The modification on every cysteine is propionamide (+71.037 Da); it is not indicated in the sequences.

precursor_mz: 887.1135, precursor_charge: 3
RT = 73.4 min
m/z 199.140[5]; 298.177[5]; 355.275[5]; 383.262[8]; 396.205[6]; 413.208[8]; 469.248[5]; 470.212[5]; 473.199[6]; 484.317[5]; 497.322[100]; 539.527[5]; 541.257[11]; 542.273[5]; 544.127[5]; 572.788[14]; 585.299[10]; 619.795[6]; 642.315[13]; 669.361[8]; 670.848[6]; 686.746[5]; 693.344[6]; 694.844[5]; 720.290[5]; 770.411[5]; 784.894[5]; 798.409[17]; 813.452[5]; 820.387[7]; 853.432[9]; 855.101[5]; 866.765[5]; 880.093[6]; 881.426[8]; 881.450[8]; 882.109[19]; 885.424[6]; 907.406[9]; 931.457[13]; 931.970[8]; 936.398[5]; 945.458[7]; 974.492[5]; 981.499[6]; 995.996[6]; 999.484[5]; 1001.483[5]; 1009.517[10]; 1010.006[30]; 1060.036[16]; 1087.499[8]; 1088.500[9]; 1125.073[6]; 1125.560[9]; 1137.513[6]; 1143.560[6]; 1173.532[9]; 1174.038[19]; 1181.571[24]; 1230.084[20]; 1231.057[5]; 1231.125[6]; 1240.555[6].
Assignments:
- y4, 497.322
- y6, 669.361
- y7, 770.411
- y10, 1143.560
- y18++, 931.457
- y20++, 1009.517
- y21++, 1060.036
- y23++, 1181.571
- y24++, 1231.125
- y25+++, 853.432
- b3, 298.177
- b4, 413.208
- b5, 541.257
- b6, 642.315
- b8, 798.409
- b9, 885.424
- b11, 999.484
- y10-H2O, 1125.560
- y12-H2O++, 693.344
- precursor-NH3+++, 881.426
Call: TPVDQTGVSGGVASFICQATGDPRPK
Probability: 0.90
PTMs: only the fixed ones
Theoretical neutral mass: 2658.3072 Da
Explained intensity: 46%
Bond coverage: 13 of 25
Organism: Homo sapiens

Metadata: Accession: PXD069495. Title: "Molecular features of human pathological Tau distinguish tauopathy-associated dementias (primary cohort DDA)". The biological source of the sample is Homo sapiens. Recorded for this sample: material: cerebral cortex; clinical group: Alzheimer disease; extract: sarkosyl-insoluble fraction. The digesting enzyme was trypsin. The data come from timsTOF Pro.